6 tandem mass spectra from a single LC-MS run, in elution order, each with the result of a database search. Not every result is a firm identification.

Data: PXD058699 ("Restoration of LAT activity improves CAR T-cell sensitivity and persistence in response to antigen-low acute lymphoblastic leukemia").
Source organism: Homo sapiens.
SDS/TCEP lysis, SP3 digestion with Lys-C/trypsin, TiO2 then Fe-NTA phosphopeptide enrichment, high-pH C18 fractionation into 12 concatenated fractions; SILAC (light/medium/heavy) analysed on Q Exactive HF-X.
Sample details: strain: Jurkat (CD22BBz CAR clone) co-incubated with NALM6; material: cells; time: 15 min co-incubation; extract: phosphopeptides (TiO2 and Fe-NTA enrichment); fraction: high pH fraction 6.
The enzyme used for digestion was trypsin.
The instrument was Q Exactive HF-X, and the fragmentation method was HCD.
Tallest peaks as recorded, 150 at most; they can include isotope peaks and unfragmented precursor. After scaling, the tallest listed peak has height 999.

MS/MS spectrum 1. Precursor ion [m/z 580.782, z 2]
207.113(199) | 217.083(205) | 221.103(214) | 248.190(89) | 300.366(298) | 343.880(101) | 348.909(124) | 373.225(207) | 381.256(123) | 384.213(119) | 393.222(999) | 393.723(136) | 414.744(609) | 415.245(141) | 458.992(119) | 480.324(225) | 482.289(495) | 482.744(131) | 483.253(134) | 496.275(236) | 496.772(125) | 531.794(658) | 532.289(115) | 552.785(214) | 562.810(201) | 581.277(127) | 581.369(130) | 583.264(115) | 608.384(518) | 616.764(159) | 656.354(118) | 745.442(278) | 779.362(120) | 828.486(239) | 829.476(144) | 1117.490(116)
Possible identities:
1) AYT[+79.9663]HQVVTR[+6.0201] (confident)
Ions assigned: prec-H3PO4++ at 531.794, y7-H3PO4++ at 414.744, y5 at 608.384, y6 at 745.442, y7-H3PO4 at 828.486, y8-H3PO4++ at 496.275, y4 at 480.324, y6++ at 373.225, a2 at 207.113, y7-H3PO4++ 13C at 415.245, y8-H3PO4++ 13C at 496.772, y3 at 381.256, b5-H3PO4 at 583.264

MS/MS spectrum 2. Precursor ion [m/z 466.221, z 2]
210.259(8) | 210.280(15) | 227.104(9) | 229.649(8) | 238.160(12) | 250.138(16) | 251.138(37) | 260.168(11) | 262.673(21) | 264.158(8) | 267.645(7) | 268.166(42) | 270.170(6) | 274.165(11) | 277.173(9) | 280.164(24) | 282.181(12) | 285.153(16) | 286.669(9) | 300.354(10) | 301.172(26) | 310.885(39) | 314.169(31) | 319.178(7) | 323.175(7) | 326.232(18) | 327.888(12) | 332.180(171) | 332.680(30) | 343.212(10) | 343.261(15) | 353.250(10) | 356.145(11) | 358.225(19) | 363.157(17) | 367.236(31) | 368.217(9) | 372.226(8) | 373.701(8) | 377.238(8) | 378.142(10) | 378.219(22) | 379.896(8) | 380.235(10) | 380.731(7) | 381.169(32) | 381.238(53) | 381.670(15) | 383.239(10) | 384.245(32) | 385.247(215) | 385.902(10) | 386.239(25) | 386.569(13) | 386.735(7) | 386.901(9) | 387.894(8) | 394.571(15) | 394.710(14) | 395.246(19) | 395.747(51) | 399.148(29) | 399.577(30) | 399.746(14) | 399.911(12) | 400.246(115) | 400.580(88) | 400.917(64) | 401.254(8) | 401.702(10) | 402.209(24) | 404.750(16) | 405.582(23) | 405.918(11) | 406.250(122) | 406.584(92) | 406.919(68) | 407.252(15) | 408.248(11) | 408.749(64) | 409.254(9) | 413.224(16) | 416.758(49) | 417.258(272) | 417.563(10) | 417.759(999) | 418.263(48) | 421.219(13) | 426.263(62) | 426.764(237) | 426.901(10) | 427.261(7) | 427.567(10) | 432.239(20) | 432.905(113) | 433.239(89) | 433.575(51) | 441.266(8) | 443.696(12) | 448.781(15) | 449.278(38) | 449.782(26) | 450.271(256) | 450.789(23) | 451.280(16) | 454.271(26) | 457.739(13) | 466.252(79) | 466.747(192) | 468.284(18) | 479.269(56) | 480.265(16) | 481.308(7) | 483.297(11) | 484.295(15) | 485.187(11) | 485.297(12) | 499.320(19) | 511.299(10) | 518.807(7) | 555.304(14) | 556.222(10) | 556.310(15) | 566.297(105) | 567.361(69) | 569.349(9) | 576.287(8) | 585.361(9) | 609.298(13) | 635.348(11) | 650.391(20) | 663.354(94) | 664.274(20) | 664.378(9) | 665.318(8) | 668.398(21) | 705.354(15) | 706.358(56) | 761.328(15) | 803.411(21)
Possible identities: unassigned

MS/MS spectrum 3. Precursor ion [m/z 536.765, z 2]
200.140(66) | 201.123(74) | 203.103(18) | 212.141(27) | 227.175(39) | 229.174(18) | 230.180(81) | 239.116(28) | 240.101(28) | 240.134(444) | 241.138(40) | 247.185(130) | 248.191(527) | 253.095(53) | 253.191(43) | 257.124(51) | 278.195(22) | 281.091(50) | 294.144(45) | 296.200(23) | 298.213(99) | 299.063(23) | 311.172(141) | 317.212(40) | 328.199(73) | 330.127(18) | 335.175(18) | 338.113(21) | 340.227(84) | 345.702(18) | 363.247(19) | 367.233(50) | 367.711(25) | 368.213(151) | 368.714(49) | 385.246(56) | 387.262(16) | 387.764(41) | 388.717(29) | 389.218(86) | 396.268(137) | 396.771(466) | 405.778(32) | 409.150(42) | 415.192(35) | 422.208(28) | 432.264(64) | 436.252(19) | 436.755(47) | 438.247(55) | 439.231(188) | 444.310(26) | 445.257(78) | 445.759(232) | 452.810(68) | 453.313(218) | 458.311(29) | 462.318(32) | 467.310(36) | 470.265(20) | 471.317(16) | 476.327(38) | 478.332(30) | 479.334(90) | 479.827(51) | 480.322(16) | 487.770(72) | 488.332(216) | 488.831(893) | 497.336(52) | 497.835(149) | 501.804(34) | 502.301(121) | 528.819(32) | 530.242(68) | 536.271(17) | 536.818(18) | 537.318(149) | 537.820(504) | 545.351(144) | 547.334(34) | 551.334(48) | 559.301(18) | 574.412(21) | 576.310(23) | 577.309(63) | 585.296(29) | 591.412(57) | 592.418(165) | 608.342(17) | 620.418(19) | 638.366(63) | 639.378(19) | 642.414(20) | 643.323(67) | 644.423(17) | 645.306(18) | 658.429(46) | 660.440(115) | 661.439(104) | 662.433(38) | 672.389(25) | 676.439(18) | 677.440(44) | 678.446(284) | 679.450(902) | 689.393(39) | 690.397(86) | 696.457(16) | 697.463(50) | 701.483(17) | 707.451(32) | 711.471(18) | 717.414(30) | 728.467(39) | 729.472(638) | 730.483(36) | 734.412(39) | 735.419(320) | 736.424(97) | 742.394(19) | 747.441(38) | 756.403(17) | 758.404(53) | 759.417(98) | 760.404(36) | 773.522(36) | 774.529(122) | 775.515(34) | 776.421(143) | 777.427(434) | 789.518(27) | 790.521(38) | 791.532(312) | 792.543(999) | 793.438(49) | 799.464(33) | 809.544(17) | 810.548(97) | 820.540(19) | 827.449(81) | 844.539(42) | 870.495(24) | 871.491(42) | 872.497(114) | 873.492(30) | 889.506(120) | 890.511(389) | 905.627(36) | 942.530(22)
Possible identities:
1) S[+79.9663]LGPSLATDK[+4.0251] (tentative)
Ions assigned: b3-H3PO4 at 240.134, y7 at 735.419, y7++ at 368.213, y6-NH3++ at 311.172, y7 13C at 736.424, y6 at 638.366, y4 at 438.247, a2 at 253.095, b2 at 281.091, y7++ 13C at 368.714, y5 at 551.334, b3-H3PO4 13C at 241.138, y7-H2O at 717.414, b3 at 338.113, b7-H3PO4 at 608.342

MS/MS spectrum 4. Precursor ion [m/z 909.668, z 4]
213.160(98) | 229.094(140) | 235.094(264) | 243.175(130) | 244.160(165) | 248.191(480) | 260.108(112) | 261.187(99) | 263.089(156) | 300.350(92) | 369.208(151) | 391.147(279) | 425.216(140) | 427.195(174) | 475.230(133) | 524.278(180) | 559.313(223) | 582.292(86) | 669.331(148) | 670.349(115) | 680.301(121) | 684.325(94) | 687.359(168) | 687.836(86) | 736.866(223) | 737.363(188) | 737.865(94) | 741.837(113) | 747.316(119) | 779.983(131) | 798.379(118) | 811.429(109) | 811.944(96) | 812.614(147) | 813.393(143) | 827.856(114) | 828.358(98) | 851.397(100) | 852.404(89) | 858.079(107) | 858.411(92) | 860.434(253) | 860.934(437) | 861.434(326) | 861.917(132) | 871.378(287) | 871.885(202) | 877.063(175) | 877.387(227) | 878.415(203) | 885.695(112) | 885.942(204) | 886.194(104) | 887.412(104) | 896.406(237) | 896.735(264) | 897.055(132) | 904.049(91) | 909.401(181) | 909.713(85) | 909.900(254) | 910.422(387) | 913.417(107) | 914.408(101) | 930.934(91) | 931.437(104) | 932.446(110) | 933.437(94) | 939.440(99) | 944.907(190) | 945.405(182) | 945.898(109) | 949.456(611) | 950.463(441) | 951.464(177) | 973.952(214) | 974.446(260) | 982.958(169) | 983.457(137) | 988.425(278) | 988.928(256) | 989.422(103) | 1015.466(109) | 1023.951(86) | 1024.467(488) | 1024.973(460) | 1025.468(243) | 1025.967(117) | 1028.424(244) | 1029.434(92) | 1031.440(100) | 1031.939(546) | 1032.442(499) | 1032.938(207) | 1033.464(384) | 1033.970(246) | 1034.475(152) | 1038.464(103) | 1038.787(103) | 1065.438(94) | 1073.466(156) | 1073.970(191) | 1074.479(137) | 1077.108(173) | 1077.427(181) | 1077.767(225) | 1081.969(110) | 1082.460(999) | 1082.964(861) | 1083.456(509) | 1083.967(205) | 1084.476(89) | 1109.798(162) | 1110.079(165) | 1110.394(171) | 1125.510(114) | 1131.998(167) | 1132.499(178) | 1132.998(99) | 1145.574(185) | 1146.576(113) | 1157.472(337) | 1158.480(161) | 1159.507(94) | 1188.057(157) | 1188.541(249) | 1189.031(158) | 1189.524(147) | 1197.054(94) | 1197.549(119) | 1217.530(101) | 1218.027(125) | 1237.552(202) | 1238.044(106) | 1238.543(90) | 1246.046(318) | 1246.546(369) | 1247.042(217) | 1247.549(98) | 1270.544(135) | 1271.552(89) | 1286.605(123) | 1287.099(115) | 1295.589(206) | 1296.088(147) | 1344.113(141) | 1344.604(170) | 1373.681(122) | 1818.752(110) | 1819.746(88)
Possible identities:
1) MMQK[+4.0251]PGSNAPVGGNVTSSFSGDDLEC[+57.0215]R[+6.0201]ETASS[+79.9663]PK[+4.0251] (leaning)
2) MMQK[+4.0251]PGSNAPVGGNVTSSFSGDDLEC[+57.0215]R[+6.0201]ETAS[+79.9663]SPK[+4.0251] (doubtful)
3) MMQK[+4.0251]PGSNAPVGGNVTSSFSGDDLEC[+57.0215]R[+6.0201]ET[+79.9663]ASSPK[+4.0251] (doubtful)
The site of the modification is ambiguous.
Ions assigned (best match): y19++ at 1082.460, y19++ 13C at 1082.964, b9 at 949.456, y18++ at 1031.939, y19++ 13C2 at 1083.456, y18++ 13C at 1032.442, y2 at 248.191, b9 13C at 950.463, y19-H3PO4++ at 1033.464, y23++ 13C at 1246.546, y23++ at 1246.046, y15++ at 871.378, b3 at 391.147, y17++ at 988.425, a2 at 235.094, y25+++ 13C at 896.735, y17++ 13C at 988.928, y19-H3PO4++ 13C at 1033.970, y25+++ at 896.406, b15++ at 736.866, y23++ 13C2 at 1247.042, y18++ 13C2 at 1032.938, y24++ at 1295.589, y19++ 13C3 at 1083.967, b8 at 878.415, y15++ 13C at 871.885, y19-H2O++ 13C at 1073.970, y16++ at 944.907, b15++ 13C at 737.363, b11 at 1145.574, y16++ 13C at 945.405, y20++ 13C at 1132.499, b9 13C2 at 951.464, int(PGSNA) at 427.195, y25++ 13C at 1344.604, b20-NH3++ at 982.958, y20++ at 1131.998, b2 at 263.089, y19-H2O++ at 1073.466, y19-H3PO4++ 13C2 at 1034.475, y24++ 13C at 1296.088, y25++ at 1344.113, int(GGN) at 229.094, int(PVGGN) at 425.216, b20-NH3++ 13C at 983.457, y19-H2O++ 13C2 at 1074.479, b9++ at 475.230, y22++ 13C at 1218.027, b14 at 1373.681, y23-H3PO4++ 13C at 1197.549, y14++ at 827.856, y9 at 1125.510, b11 13C at 1146.576, y12++ at 741.837, int(MQ) at 260.108, b9-NH3 at 932.446, y16++ 13C2 at 945.898, y17++ 13C2 at 989.422, y30+++ at 1038.464, y22++ at 1217.530, b19-NH3++ at 939.440, int(QK[+4.0251]) at 261.187, y20++ 13C2 at 1132.998, y23++ 13C3 at 1247.549, y14++ 13C at 828.358, b15++ 13C2 at 737.865, y23-H3PO4++ at 1197.054, y11++ at 684.325

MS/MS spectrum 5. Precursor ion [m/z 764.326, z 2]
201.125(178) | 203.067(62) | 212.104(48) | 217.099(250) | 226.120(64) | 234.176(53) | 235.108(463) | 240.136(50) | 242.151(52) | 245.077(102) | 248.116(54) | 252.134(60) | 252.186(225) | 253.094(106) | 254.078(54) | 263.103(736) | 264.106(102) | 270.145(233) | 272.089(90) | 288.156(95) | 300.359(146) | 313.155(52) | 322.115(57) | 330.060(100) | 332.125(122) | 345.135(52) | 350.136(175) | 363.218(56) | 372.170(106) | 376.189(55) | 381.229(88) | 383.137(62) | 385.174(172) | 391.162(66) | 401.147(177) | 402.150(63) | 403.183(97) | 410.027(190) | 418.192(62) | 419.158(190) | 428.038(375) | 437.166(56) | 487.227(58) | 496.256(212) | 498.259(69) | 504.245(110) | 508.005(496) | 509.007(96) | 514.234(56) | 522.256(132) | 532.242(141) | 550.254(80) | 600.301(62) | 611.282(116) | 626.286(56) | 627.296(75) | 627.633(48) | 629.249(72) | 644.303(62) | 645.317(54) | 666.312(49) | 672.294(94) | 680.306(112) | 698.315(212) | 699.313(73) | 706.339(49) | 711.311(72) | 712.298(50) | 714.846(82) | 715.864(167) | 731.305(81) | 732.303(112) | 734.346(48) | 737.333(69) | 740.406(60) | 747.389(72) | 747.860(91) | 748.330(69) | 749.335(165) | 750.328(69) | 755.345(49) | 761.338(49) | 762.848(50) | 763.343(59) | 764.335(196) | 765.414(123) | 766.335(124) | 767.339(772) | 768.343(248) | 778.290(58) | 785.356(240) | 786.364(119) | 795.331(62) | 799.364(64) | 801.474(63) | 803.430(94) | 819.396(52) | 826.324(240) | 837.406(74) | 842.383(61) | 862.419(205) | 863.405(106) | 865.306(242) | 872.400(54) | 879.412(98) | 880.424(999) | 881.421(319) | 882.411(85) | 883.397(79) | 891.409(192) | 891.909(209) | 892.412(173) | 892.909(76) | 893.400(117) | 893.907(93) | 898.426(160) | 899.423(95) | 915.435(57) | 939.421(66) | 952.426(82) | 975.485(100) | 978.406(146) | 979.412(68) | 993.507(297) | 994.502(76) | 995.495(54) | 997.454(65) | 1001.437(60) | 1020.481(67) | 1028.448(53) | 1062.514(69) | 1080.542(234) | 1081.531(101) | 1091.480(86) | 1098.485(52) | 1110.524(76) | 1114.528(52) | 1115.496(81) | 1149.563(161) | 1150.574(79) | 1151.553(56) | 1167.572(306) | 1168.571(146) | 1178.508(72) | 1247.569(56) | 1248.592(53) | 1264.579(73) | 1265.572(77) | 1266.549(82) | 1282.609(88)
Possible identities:
1) FDSSLLS[+79.9663]SDDETK[+4.0251] (tentative)
2) FDSSLLSS[+79.9663]DDETK[+4.0251] (tentative)
The site of the modification is ambiguous.
Ions assigned (best match): y8-H3PO4 at 880.424, y7-H3PO4 at 767.339, b2 at 263.103, a2 at 235.108, y8-H3PO4 13C at 881.421, y11-H3PO4 at 1167.572, y9-H3PO4 at 993.507, y7-H3PO4 13C at 768.343, y7 at 865.306, y10-H3PO4 at 1080.542, int(SSL-H2O) at 270.145, y2 at 252.186, y6 at 698.315, y4 at 496.256, b4-H2O at 419.158, int(SL) at 201.125, b3 at 350.136, y11-H3PO4 13C at 1168.571, y8 at 978.406, b5-H2O at 532.242, a5 at 522.256, b3-H2O at 332.125, y5 at 611.282, y6-H2O at 680.306, int(DE) at 245.077, b2 13C at 264.106, int(DSSL) at 403.183, int(SSL) at 288.156, y12-H3PO4 at 1282.609, y3 at 381.229, y9 at 1091.480, b5 at 550.254, y9-H3PO4 13C at 994.502, y6 13C at 699.313, y10 at 1178.508, y8 13C at 979.412, int(DS) at 203.067, b4 at 437.166, y3-H2O at 363.218, b6-H2O at 645.317, y2-H2O at 234.176, b8-H3PO4 at 819.396

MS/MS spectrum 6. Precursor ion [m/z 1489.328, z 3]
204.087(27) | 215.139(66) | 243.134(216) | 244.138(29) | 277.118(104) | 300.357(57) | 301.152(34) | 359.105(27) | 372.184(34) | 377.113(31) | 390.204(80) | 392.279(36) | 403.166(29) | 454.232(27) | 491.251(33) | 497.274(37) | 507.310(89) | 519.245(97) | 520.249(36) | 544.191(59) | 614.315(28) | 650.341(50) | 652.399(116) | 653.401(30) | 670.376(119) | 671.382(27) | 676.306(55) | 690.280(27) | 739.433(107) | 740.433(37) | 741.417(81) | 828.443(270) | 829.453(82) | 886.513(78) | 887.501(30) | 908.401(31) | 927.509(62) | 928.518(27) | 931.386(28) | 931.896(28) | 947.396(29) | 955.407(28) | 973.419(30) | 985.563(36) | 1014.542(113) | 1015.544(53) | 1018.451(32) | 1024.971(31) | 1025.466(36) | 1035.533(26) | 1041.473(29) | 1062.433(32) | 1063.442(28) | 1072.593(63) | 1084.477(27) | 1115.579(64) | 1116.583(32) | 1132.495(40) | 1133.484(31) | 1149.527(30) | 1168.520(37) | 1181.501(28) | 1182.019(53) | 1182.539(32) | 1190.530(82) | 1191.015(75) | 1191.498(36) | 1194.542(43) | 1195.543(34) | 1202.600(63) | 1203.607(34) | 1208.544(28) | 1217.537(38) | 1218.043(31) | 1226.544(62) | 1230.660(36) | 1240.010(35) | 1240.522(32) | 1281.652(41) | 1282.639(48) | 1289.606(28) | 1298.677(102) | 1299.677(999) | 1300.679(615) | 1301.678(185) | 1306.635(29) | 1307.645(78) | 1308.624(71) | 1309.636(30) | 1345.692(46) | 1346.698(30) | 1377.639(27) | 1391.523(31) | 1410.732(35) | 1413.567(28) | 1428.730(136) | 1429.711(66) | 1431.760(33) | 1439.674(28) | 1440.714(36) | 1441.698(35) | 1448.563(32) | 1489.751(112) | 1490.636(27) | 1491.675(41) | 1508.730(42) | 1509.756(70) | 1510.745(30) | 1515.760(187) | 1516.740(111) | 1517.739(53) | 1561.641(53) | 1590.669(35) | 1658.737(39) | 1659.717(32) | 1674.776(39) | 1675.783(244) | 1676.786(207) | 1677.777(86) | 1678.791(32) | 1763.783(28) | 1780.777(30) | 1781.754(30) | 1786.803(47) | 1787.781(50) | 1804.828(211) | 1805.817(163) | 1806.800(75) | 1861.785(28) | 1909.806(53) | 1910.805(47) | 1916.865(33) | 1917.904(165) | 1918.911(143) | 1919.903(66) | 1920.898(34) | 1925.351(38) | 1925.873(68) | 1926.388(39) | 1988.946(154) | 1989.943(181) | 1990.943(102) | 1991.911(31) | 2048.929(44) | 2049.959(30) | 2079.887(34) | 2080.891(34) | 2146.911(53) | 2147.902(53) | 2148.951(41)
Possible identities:
1) LEFEPDSEDK[+4.0251]IS[+79.9663]DC[+57.0215]EEGLSNVALEC[+57.0215]SEPSTSVSAYDQLK[+4.0251] (fairly confident)
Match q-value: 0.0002
Ions assigned: y12 at 1299.677, y12 13C at 1300.679, y7 at 828.443, y15 at 1675.783, b2 at 243.134, y16 at 1804.828, y15 13C at 1676.786, y14 at 1515.760, y12 13C2 at 1301.678, y18 13C at 1989.943, y17 at 1917.904, y16 13C at 1805.817, y18 at 1988.946, y17 13C at 1918.911, y13 at 1428.730, y5 at 670.376, y9 at 1014.542, int(EF) at 277.118, y18 13C2 at 1990.943, b4 at 519.245, y4 at 507.310, y15 13C2 at 1677.777, y7 13C at 829.453, b21-H3PO4++ at 1190.530, y6 at 741.417, b3 at 390.204, b11 at 1307.645, y17 13C2 at 1919.903, a2 at 215.139, y10 at 1115.579, y11 at 1202.600, y8 at 927.509, int(PDSED) at 544.191, int(PDSEDK[+4.0251]) at 676.306, b16-H3PO4 at 1909.806, y9 13C at 1015.544, y12++ at 650.341, y16-NH3 at 1787.781, y12-NH3 at 1282.639, y16-H2O at 1786.803, b16-H3PO4 13C at 1910.805, b10 at 1194.542, b13-H3PO4 at 1491.675, y12-H2O at 1281.652, y15-NH3 at 1658.737, y35-H3PO4++ at 1925.351, y3 at 392.279, b4 13C at 520.249, y13-H2O at 1410.732, b10 13C at 1195.543, y11 13C at 1203.607, b18-H3PO4 13C at 2080.891, int(SNV) at 301.152, y17 13C3 at 1920.898, b18-H3PO4 at 2079.887, a4 at 491.251, y34-H2O++ at 1916.865, y10 13C at 1116.583, b9 at 1062.433, y15 13C3 at 1678.791, int(EC[+57.0215]S) at 377.113, b15-H3PO4 at 1780.777, b8 at 947.396, b2 13C at 244.138, int(LEC[+57.0215]) at 403.166, b16-H3PO4++ at 955.407, b9 13C at 1063.442, b11-H2O at 1289.606, int(EC[+57.0215]S-H2O) at 359.105, y8 13C at 928.518, y5 13C at 671.382